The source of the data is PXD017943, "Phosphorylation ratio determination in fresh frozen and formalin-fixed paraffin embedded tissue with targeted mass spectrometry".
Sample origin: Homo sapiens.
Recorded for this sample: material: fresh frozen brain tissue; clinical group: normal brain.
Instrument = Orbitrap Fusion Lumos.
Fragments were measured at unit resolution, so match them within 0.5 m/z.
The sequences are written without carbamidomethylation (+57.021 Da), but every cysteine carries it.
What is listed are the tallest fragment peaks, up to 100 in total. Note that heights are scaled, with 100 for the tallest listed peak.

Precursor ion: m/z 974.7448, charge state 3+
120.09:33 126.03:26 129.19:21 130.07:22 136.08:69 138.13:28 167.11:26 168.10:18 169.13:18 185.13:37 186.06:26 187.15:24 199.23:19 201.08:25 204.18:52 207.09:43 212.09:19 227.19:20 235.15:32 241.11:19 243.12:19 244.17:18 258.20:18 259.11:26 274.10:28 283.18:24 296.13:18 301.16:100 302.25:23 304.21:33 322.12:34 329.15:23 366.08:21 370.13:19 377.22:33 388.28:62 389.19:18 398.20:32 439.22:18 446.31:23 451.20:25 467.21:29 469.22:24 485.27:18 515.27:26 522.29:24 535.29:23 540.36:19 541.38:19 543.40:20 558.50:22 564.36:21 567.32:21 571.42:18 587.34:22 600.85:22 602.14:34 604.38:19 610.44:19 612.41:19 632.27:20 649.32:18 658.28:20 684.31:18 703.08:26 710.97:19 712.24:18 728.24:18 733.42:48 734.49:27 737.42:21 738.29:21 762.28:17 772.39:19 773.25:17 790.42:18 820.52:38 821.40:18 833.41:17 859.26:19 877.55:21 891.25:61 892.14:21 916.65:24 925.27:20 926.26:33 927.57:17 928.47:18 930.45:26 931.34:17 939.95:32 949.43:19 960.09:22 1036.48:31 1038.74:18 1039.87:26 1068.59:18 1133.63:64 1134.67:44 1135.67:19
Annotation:
| m/z | ion |
|---|---|
| 204.18 | y2 |
| 301.16 | y3 |
| 388.28 | y4 |
| 535.29 | y5 |
| 733.42 | y7 |
| 820.52 | y8 |
| 949.43 | y9 |
| 1036.48 | y10 |
| 1133.63 | y11 |
| 703.08 | y14^2 |
| 939.95 | y18^2 |
| 235.15 | b2 |
| 322.12 | b3 |
| 485.27 | b4 |
| 632.27 | b5 |
| 790.42 | b7 |
| 129.19 | y1-H2O |
| 283.18 | y3-H2O |
| 304.21 | b3-H2O |
| 467.21 | b4-H2O |
| 772.39 | b7-H2O |
| 710.97 | b13-H3PO4^2 |
| 207.09 | a2 |
| 891.25 | y17^2 or y18-H3PO4^2 |
| 120.09 | immonium F |
| 136.08 | immonium Y |
| 389.19 | y4 M+1 |
| 734.49 | y7 M+1 |
| 821.40 | y8 M+1 |
| 1134.67 | y11 M+1 |
Possible identities:
1. AYSYFASSS[Phospho]PPLS[Phospho]PSSPSESPTFSPGK	very weak
2. AYSYFASSS[Phospho]PPLSPSS[Phospho]PSESPTFSPGK	very weak
3. AYSYFASSS[Phospho]PPLSPS[Phospho]SPSESPTFSPGK	very weak
4. AYSYFASS[Phospho]SPPLS[Phospho]PSSPSESPTFSPGK	very weak
These differ only in where the modification sits.
Neutral mass: 2921.213 Da